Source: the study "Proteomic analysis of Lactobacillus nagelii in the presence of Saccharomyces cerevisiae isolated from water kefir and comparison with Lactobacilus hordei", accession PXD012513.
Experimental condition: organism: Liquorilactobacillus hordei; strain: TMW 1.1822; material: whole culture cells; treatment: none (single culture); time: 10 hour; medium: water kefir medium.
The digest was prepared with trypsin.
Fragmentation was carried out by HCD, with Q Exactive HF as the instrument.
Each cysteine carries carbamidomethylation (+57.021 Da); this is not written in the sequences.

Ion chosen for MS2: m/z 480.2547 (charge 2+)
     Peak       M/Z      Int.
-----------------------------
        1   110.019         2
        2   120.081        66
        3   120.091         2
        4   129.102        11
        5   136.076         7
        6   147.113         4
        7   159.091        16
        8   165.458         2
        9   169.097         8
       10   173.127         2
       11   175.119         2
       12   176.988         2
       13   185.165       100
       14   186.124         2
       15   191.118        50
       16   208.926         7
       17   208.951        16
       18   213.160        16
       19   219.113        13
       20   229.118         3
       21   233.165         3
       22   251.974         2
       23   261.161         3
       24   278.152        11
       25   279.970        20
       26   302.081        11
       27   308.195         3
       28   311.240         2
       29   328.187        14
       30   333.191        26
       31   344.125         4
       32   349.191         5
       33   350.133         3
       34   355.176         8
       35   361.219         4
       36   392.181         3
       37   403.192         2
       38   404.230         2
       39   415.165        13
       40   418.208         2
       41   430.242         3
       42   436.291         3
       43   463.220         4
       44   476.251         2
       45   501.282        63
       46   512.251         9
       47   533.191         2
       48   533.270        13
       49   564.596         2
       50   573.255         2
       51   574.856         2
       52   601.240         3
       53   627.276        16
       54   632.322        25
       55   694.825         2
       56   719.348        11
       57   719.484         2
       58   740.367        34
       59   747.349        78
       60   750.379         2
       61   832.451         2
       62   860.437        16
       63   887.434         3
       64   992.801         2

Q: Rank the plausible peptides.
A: VIDMPAWK (confidence 99%)

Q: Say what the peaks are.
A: 129.102 [y1-H2O], 147.113 [y1], 159.091 [imm(W)], 169.097 [PA internal], 185.165 [a2], 213.160 [b2], 229.118 [ID internal], 328.187 [b3], 333.191 [y2], 344.125 [DMP internal], 355.176 [PAW internal], 404.230 [y3], 415.165 [DMPA internal], 501.282 [y4], 632.322 [y5], 747.349 [y6], 860.437 [y7]
Probable second peptide in the scan: AFLDYAMK/2 at m/z 479.74, with 219.113 [b2], 278.152 [y2], 349.191 [y3], 512.251 [y4], 740.367 [y6], 887.434 [y7]